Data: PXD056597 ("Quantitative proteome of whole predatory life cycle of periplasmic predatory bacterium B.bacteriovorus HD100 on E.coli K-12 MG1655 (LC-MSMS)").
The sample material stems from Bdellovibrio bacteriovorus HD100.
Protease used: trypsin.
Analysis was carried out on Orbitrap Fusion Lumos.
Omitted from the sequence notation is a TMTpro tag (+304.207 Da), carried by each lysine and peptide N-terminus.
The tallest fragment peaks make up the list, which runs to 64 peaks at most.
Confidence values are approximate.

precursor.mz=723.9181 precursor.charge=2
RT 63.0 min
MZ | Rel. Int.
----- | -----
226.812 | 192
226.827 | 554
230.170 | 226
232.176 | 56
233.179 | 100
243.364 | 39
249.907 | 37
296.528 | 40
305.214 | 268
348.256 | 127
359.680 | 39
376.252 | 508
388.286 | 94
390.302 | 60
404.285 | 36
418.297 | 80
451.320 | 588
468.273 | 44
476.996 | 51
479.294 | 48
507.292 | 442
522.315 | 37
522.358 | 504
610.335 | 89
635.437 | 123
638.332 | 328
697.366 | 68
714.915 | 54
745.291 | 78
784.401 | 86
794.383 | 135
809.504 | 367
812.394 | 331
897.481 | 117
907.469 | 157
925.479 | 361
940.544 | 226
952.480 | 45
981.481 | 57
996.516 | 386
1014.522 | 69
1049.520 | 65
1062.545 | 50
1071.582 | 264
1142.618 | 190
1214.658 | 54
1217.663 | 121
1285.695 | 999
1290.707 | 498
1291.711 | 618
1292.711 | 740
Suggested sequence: AMMSSLAK (confidence 99%)
PTMs: only the fixed ones
Monoisotopic mass: 1445.8231 Da
Explained intensity: 51%
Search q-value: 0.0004
Protein match: Soluble lytic murein transglycosylase (Bd2711, Q6MJQ8)
Species: Bdellovibrio bacteriovorus
Fragment ions: 451.320: y1; 522.358: y2; 635.437: y3; 809.504: y5; 940.544: y6; 1071.582: y7; 376.252: b1; 507.292: b2; 638.332: b3; 812.394: b5; 925.479: b6; 996.516: b7; 794.383: b5-H2O; 907.469: b6-H2O; 348.256: a1; 479.294: a2; 610.335: a3; 784.401: a5; 897.481: a6; 714.915: parent-H2O++; 305.214: whole tag